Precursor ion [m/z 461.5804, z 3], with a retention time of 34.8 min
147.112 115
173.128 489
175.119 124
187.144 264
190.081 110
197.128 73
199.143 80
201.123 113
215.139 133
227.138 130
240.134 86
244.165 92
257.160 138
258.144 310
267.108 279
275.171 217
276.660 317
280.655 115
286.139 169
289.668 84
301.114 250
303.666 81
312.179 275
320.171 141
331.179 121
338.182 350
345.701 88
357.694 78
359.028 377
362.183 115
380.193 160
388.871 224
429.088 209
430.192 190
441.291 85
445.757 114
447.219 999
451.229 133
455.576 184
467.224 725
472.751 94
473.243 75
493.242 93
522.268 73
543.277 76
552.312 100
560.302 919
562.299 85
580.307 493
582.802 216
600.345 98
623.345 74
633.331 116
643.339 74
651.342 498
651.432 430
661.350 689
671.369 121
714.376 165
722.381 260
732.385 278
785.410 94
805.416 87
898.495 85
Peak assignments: 447.219 y3 | 560.302 y4 | 467.224 b4 | 661.350 y5 | 651.342 b6 | 580.307 b5 | 173.128 a2 | 338.182 b3 | 258.144 y2-17 | 267.108 int HE | 732.385 y6 | 187.144 int TL-28 | 722.381 b7 | 301.114 int D(cam)Q | 275.171 y2 | 582.802 y10-18(2+) | 430.192 y3-17 | 455.576 parent-18(3+) | 286.139 int LD(cam) | 714.376 y6-18 | 380.193 int IHE | 320.171 b3-18 | 257.160 y2-18 | 451.229 int HELA | 215.139 int TL | 331.179 y5(2+) | 633.331 b6-18 | 147.112 y1 | 280.655 y4(2+) | 362.183 int IHE-18 | 201.123 b2 | 552.312 a5 | 785.410 y7-18 | 805.416 b8-18 | 562.299 b5-18 | 898.495 y8-18 | 357.694 y6-18(2+) | 543.277 y4-17 | 643.339 y5-18 | 623.345 a6 | 197.128 int TL-18
Proposed peptide: SIHELAATLD(cam)QK
Conf.: 90%
Formula: C59H99N17O21
Monoisotopic mass: 1381.7201 Da
Mass error: -0.6 ppm
Residues whose order the peaks leave open: S1-I2

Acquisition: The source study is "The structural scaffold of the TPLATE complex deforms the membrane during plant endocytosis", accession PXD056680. Species of origin: Arabidopsis thaliana. Peptides were produced with trypsin as the protease.